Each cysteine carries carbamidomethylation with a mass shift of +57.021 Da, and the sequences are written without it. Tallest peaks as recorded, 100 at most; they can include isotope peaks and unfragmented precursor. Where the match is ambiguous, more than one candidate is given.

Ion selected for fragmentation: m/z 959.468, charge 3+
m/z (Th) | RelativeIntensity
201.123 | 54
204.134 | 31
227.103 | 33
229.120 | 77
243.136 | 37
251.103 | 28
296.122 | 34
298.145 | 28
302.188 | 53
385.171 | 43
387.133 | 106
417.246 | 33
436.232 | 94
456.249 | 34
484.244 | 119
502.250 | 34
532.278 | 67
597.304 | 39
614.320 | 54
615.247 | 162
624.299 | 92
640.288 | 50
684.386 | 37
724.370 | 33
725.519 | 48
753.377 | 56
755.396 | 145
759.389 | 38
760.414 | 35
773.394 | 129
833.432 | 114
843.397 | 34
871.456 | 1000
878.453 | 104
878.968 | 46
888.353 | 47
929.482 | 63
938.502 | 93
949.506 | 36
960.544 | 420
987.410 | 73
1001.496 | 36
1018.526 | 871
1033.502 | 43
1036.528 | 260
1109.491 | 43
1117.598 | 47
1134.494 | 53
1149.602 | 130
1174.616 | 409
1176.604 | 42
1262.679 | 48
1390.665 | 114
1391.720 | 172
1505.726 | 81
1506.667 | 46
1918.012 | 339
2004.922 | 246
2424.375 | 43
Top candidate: DISSVLSAVPECLDSEGVFPLEDELR (fairly confident)
Share of listed intensity explained: 58%
Bond coverage: 12 of 25
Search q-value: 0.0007
Protein match: CREB-regulated transcription coactivator 3 isoform X1 (crtc3, A0AC58G0Z9)
Position in protein: 609-634
Species: Danio rerio
Observed mass: 2875.382 Da
Ions assigned: 201.123 (a2); 227.103 (PE internal); 229.120 (b2); 243.136 (LE internal); 298.145 (b3-H2O); 385.171 (b4-H2O); 387.133 (PEC internal); 417.246 (y3); 436.232 (y7++); 484.244 (b5-H2O); 502.250 (b5); 532.278 (y4); 615.247 (PECLD internal); 753.377 (y13++); 755.396 (b8-H2O); 773.394 (b8); 871.456 (y7); 1001.496 (y8-NH3); 1018.526 (y8); 1117.598 (y9); 1174.616 (y10); 1390.665 (y12); 1505.726 (y13); 2004.922 (y17)

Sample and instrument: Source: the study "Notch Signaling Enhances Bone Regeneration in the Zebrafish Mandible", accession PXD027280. Sample species: Danio rerio. Homogenized mandible tissue protein (200 µg) digested by FASP with LysC and trypsin, C18 desalted; nanoUPLC 180 min reversed-phase gradient on Q Exactive HF, positive ESI, Top15 data-dependent HCD. Recorded for this sample: material: regenerating mandible tissue. Proteins were cut into peptides with trypsin. MS instrument: Q Exactive HF. Fragment peaks have been charge-reduced to 1+ wherever their charge could be determined.